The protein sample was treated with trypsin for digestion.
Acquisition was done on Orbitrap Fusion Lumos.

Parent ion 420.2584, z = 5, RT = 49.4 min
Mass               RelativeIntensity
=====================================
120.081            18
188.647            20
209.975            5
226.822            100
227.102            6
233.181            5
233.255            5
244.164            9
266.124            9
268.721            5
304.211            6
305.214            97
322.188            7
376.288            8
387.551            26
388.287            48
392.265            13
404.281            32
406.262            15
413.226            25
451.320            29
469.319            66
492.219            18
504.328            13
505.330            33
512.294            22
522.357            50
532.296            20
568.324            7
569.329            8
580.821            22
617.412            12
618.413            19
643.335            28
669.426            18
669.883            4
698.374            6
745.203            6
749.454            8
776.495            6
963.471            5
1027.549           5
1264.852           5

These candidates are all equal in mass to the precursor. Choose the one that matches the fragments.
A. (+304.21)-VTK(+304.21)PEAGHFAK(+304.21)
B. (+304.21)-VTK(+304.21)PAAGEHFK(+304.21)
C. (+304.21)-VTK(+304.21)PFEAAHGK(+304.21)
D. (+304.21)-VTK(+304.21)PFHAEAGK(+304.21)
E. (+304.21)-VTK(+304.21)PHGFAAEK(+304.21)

Final answer: A, (+304.21)-VTK(+304.21)PEAGHFAK(+304.21). Match counts for b and y ions: 9 for A, 7 for B, 7 for C, 7 for D and 7 for E.

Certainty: 0.99
Peak annotations: {"intact tag": 305.214, "b3^2": 469.319, "y2": 522.357, "b2": 505.330, "b1": 404.281, "y1": 451.320, "y8^3": 387.551, "y8^2": 580.821, "y7^2": 532.296, "internal PEAGH": 492.219, "Imm-F": 120.081, "y3": 669.426, "internal AGH": 266.124, "a1": 376.288}
Probably co-isolated: (+304.21)-TVLMVTHR (3+), giving y3 413.226, y4 512.294, b3 618.413, y5 643.335, b4 749.454